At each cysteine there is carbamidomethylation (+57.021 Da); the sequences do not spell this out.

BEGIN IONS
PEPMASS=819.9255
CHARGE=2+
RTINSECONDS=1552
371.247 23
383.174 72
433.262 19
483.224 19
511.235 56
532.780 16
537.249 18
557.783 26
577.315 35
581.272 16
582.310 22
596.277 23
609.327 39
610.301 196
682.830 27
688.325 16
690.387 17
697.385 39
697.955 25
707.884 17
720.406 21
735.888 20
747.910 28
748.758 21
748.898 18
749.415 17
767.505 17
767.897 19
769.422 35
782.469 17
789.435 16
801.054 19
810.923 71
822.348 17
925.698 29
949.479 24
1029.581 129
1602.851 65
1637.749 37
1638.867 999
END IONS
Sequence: GSTHQVPIEIGSTQGK, 90%
Mods: none | Chemical formula: C69H115N21O25 | Monoisotopic mass: 1637.8373 Da | Precursor mass error: -0.5 ppm | Matched intensity: 71% | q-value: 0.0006 | Measured neutral mass: 1637.836 Da | Peptide ends: one end was not made by the enzyme
Matched peaks:
* 383.174 = b4
* 511.235 = b5
* 582.310 = a6
* 610.301 = b6
* 690.387 = y7
* 697.385 = y13++
* 747.910 = y14++
* 810.923 = precursor-H2O++
* 949.479 = b9
* 1029.581 = y10
* 1638.867 = precursor

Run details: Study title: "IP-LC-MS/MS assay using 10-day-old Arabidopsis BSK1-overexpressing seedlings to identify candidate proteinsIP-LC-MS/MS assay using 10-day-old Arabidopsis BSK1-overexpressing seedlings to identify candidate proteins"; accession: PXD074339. The sample originates from Arabidopsis thaliana. Sample details: material: seedlings; time: 10 days; extract: anti-GFP immunoprecipitation. Digestion of the proteins employed trypsin. Spectra from timsTOF Pro, fragmentation method CID.